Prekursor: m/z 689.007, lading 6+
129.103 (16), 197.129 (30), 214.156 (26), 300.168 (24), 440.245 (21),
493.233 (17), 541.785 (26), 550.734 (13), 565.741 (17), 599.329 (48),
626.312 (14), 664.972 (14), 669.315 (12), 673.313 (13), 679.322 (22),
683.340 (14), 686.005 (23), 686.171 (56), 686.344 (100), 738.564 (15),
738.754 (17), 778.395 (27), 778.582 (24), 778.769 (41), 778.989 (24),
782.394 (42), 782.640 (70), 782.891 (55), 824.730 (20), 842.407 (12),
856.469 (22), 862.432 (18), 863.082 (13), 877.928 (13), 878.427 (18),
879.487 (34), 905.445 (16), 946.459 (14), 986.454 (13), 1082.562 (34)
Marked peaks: 214.156 (a2) | 300.168 (y5^2) | 493.233 (b8-H2O^2) | 541.785 (y10^2) | 599.329 (y5) | 686.005 (parent-H2O^6) | 686.171 (parent-NH3^6) | 686.344 (parent-NH3^6 13C) | 824.730 (y22^3) | 842.407 (y15^2) | 856.469 (y8) | 862.432 (y23^3) | 877.928 (y16^2) | 878.427 (y16^2 13C) | 905.445 (y24^3) | 946.459 (y17^2) | 986.454 (b8-NH3) | 1082.562 (y10)
Peptide matches:
1. QIAEC[Carbamidomethyl]C[Carbamidomethyl]KLPTTLELGHC[Carbamidomethyl]IIHAENDDKPEGLSPNVNR - 90%
Modified residues: carbamidomethylation on C5, carbamidomethylation on C6 and carbamidomethylation on C17
Elemental formula: C173H282N52O59S3
Monoisotopic mass: 4127.9827 Da
Share of listed intensity explained: 48%
Stretches of unproven order: Q1-L12, G15-I19, E22-K26, P27-E28, G29-S31, P32-R36

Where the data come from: Peptides were produced with trypsin as the protease. Tandem mass spectra were obtained on Orbitrap Fusion Lumos by means of HCD fragmentation.